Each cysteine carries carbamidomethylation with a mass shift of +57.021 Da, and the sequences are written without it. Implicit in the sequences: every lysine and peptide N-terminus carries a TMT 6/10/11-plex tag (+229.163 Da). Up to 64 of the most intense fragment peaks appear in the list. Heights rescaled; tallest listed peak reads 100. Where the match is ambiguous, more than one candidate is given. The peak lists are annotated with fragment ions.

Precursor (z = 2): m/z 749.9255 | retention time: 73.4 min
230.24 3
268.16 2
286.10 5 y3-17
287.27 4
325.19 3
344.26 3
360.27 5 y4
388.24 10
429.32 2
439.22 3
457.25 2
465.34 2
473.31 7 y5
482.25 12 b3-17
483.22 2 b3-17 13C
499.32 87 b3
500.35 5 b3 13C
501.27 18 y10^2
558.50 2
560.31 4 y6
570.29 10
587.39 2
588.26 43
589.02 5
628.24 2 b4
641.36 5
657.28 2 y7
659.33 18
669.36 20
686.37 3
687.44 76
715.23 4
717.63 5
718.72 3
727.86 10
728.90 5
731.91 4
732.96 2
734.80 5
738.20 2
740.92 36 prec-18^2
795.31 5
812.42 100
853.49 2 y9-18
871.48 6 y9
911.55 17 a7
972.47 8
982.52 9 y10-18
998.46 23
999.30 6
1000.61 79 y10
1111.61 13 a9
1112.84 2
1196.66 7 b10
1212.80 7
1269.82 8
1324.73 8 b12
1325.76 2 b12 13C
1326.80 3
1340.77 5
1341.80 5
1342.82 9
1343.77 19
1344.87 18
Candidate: ATPETLPSLGGAR [85%]; or GGRPPTRSASGAR [5%]
The evidence is split between these peptides.
Elemental formula: C62[13C]4H112N17[15N]O21
Monoisotopic mass: 1497.8354 Da
Error: +0.7 ppm
Matched intensity: 41%
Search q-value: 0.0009
Protein match: Uncharacterized protein (PAPYR_2007, A0ABQ8URG8)
Residues: 186-198
Organism: Paratrimastix pyriformis
Residues whose order the peaks leave open: A1-P3, T5-L6, G11-A12

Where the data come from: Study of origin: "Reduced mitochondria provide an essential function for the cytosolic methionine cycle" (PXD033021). Species sampled: Paratrimastix pyriformis. Sample conditions: material: cells; tmt channels: differential centrifugation subcellular fractions (LOPIT). The protein sample was treated with trypsin for digestion. Precursors were fragmented using CID; instrument: Orbitrap Fusion. Fragment m/z values are accurate only to about 0.5.